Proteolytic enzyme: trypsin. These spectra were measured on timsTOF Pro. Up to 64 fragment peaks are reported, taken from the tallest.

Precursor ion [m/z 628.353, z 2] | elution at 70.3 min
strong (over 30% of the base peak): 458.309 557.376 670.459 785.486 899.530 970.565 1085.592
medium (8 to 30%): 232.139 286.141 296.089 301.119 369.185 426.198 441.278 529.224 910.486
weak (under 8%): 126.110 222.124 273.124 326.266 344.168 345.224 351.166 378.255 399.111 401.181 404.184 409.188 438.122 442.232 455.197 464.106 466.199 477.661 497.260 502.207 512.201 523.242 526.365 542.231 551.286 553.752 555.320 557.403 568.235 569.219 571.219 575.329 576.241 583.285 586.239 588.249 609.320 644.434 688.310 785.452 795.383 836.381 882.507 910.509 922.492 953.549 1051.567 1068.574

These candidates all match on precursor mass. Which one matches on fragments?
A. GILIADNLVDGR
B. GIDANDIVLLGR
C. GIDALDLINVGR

Select B (GIDANDIVLLGR). b and y ions that find a matching peak: 2 for A, 11 for B and 5 for C.

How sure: 99%
Fragment ions:
y2 232.14
b3 286.14
y3 345.22
y4-17 441.28
internal NDIV 442.23
y4 458.31
y5 557.38
b6-18 568.24
b6-17 569.22
b6 586.24
y6 670.46
y7 785.49
y8-17 882.51
y8 899.53
y9 970.57
y10-17 1068.57
y10 1085.59